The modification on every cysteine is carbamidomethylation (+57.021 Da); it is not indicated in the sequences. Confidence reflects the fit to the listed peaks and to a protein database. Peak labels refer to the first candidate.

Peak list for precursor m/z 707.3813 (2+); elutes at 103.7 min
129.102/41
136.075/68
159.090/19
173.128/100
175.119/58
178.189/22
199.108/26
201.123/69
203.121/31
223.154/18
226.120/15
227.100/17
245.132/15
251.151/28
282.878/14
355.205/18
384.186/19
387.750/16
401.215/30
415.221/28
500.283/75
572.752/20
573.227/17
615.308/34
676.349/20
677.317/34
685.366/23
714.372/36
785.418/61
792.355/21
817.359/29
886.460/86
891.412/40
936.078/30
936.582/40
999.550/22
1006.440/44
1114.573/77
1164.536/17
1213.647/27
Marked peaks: 175.119 -> y_1 +R; 401.215 -> y_3 +PT[Formyl]; 500.283 -> y_4 +V; 615.308 -> y_5 +D; 714.372 -> y_6 +V; 785.418 -> y_7 +A; 886.460 -> y_8 +T; 999.550 -> y_9 +L; 1114.573 -> y_10 +D; 1213.647 -> y_11 +V; 201.123 -> b_2 +SL; 415.221 -> b_4 +VD; 384.186 -> y_3-NH3; 173.128 -> a_2
Likeliest peptide: SLVDLTAVDVPT[Formyl]R
Estimated probability: 0.90
Modifications: formylation on T12 | Error: -2.2 ppm | Cleavages seen: 10 of 12 | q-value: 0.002 | Neutral mass: 1412.748 Da | Residues whose order the peaks leave open: S1-L2, P11-T12

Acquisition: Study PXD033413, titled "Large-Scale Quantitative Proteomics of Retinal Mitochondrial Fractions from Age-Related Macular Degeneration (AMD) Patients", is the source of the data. Species of origin: Homo sapiens. Sample conditions: material: retinal pigment epithelium, organelle-enriched fraction; clinical group: early AMD (Minnesota Grading System stage 2). Enzymatic digestion was performed using trypsin. MS used: Orbitrap Fusion Lumos.